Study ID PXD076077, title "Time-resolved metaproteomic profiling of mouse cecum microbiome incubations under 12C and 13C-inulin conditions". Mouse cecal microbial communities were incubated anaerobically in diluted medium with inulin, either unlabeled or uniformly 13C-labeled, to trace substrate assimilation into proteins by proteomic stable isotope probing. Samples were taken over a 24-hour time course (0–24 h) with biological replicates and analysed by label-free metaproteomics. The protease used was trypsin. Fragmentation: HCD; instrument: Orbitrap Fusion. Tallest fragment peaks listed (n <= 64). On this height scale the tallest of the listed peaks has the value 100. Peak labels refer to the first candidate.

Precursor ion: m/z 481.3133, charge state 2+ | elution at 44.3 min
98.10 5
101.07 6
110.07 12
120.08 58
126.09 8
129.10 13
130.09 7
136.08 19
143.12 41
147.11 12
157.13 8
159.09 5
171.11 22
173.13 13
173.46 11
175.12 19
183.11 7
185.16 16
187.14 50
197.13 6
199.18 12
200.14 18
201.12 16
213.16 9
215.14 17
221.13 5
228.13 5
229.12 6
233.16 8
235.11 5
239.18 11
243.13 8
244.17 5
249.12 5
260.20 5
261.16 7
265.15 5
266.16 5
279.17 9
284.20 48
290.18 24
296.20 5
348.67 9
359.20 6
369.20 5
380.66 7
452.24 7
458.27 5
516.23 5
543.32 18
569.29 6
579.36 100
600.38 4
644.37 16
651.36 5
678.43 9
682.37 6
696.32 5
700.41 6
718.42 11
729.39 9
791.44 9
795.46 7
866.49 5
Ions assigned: 175.12 y1 +R, 579.36 y5, 290.18 y5^2, 678.43 y6 +V, 171.11 b2 +GI, 284.20 b3 +L, 143.12 a2
Top hit: GILVPPPLR
Match probability: 0.90
Modifications: none; Chemical formula: C46H80N12O10; Precursor mass error: +0.0 ppm; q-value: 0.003; Measured neutral mass: 960.612 Da